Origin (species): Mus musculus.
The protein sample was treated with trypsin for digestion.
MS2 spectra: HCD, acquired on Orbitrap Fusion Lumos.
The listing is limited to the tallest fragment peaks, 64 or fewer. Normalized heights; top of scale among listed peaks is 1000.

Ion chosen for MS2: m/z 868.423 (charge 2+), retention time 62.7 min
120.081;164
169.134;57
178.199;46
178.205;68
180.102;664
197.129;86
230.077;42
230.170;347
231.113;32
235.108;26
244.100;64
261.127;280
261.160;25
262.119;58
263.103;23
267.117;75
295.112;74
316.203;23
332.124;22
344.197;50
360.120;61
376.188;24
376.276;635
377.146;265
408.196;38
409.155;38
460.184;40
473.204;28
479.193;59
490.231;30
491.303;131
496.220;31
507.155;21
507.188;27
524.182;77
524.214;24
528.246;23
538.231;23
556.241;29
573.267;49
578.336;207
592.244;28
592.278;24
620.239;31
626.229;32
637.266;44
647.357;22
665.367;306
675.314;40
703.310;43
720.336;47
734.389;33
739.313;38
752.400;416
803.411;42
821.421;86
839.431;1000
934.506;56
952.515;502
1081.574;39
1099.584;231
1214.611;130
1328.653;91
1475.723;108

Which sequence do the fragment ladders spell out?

Precursor (2+) at m/z 868.423: neutral mass 1734.831 Da.

Reading the y ions from the C-terminus, with water plus a proton (19.018) as the start:
y1 376.276: +357.258 = K(+229.16)
y2 491.303: +115.027 = D
y3 578.336: +87.033 = S
y4 665.367: +87.031 = S
y5 752.400: +87.033 = S
y6 839.431: +87.031 = S
y7 952.515: +113.084 = L/I
y8 1099.584: +147.069 = F
y9 1214.611: +115.027 = D
y10 1328.653: +114.042 = N
y11 1475.723: +147.070 = F
Last y ion to MH+: 260.12 = perhaps L/I + M(+15.99), or P + Y (order unknown)

From the N-terminus, the b series, with one proton (1.007) as its origin:
b2 261.127: +260.120 = perhaps L/I + M(+15.99), or P + Y (order unknown)
b3 408.196: +147.069 = F
b5 637.266: +229.070 = perhaps D + N (order unknown)

Together the steps give <260.120>FNDFLSSSSDK(tmt), with each open stretch written as its mass. L = Leu or Ile.

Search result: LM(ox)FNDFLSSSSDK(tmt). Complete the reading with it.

LM(ox) accounts for the 260.120 gap (calc. 260.119).
Whole peptide: calculated 1734.834 Da, measured 1734.831.

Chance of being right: 0.99
Marked peaks: 376.276 y1, 491.303 y2, 578.336 y3, 665.367 y4, 752.400 y5, 839.431 y6, 952.515 y7, 1099.584 y8, 1214.611 y9, 1328.653 y10, 1475.723 y11, 261.127 b2, 408.196 b3, 637.266 b5, 647.357 y4-H2O, 734.389 y5-H2O, 821.421 y6-H2O, 934.506 y7-H2O, 1081.574 y8-H2O, 197.129 b2-CH4SO, 344.197 b3-CH4SO, 573.267 b5-CH4SO, 620.239 b5-NH3, 720.336 b6-CH4SO, 230.077 internal ND, 235.108 internal DF-CO, 261.160 internal FL, 262.119 internal FN, 263.103 internal DF, 267.117 internal M(ox)F-CO, 295.112 internal M(ox)F, 376.188 internal DFL, 377.146 internal FND, 409.155 internal M(ox)FN, 490.231 internal NDFL, 524.182 internal M(ox)FND, 524.214 internal FNDF, 120.081 immonium F, 230.170 cleaved tag